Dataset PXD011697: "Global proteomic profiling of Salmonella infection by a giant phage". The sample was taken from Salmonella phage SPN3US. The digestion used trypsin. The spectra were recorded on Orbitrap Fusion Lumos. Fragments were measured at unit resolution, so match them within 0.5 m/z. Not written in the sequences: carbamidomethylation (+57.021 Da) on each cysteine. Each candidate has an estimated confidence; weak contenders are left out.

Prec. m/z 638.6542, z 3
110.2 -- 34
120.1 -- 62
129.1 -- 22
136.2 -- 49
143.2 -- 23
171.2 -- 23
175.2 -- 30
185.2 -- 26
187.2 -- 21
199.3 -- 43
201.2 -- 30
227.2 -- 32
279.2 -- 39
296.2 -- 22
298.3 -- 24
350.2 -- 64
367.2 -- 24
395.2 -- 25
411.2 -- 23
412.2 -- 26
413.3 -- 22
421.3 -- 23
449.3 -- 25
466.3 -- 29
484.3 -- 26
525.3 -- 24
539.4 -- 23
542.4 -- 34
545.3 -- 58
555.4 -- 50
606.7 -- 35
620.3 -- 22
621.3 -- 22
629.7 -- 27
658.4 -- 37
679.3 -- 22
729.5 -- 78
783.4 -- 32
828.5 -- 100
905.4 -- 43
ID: LLN(deam)SEEM(ox)ALLDIAASHVA, 75%
Measured neutral mass: 1912.941 Da
Marked peaks:
  110.2 imm. H
  199.3 a2
  227.2 b2
  395.2 y4-H2O
  411.2 b4-H2O
  412.2 b4-NH3
  466.3 y5-H2O
  484.3 y5
  555.4 y6
  679.3 y13++
  783.4 y8
  905.4 b8